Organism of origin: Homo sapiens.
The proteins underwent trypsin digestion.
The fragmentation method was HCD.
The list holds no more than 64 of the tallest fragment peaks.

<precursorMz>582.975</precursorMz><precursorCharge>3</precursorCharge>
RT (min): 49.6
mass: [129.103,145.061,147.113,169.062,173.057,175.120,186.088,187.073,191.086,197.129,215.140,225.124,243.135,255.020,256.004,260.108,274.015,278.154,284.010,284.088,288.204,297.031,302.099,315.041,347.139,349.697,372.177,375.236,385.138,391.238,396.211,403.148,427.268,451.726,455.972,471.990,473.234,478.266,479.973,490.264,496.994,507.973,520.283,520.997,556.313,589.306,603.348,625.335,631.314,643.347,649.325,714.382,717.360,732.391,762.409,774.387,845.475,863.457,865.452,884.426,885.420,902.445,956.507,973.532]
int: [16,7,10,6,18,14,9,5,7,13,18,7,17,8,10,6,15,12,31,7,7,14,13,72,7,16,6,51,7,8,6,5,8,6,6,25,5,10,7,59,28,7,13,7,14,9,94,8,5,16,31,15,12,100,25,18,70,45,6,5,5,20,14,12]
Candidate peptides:
1. GQKLESMQLELDSLR [99%]
Molecular formula: C73H127N21O26S
Monoisotopic mass: 1745.8982 Da
Share of listed intensity explained: 54%
Backbone bonds with an ion: 12 of 14
Precursor neutral mass: 1745.903 Da
Fragment matches: 175.120 -> y1; 288.204 -> y2; 375.236 -> y3; 490.264 -> y4; 603.348 -> y5; 732.391 -> y6; 845.475 -> y7; 973.532 -> y8; 186.088 -> b2; 427.268 -> b4; 556.313 -> b5; 643.347 -> b6; 774.387 -> b7; 902.445 -> b8; 451.726 -> b8++; 473.234 -> y4-NH3; 714.382 -> y6-H2O; 956.507 -> y8-NH3; 478.266 -> y8-H2O++; 169.062 -> b2-NH3; 625.335 -> b6-H2O; 884.426 -> b8-H2O; 885.420 -> b8-NH3; 215.140 -> internal LE-CO; 225.124 -> internal LE-H2O; 243.135 -> internal LE; 260.108 -> internal MQ; 347.139 -> internal SMQ